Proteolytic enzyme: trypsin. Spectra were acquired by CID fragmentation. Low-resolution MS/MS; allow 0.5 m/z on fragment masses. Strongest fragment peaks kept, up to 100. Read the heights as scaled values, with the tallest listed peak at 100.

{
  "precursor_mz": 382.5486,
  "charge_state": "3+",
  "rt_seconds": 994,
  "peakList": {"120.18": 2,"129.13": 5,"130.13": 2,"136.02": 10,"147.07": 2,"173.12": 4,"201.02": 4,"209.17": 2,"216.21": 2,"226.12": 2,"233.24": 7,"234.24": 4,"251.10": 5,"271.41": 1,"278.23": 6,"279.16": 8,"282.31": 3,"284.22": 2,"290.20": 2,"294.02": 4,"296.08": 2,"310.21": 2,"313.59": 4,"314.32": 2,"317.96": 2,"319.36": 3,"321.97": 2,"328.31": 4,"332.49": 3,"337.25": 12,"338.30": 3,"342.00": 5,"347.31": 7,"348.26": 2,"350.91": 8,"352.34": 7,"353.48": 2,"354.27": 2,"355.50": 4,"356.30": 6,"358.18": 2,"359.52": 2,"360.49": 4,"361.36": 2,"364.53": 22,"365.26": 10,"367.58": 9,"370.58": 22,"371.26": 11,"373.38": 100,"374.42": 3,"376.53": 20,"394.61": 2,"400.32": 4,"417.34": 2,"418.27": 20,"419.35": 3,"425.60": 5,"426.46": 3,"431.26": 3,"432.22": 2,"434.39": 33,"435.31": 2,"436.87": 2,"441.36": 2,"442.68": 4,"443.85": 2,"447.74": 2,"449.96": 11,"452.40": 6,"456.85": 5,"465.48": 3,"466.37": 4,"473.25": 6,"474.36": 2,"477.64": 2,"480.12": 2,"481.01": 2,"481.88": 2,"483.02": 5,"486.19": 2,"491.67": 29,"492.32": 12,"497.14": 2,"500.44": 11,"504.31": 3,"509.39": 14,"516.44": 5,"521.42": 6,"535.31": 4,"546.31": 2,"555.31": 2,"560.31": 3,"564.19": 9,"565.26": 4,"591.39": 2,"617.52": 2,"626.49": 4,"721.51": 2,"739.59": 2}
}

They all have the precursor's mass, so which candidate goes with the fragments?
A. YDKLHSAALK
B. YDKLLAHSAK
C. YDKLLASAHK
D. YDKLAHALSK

Candidate D. b and y ions matched: 11 for A, 11 for B, 14 for C and 20 for D.

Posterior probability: 0.99
Peaks accounted for: 147.07 y(1), 347.31 y(3), 418.27 y(4), 626.49 y(6), 739.59 y(7), 370.58 y(7)^2+, 434.39 y(8)^2+, 279.16 b(2), 364.53 b(6)^2+, 500.44 b(9)^2+, 136.02 imm(Y), 419.35 y(4) M+1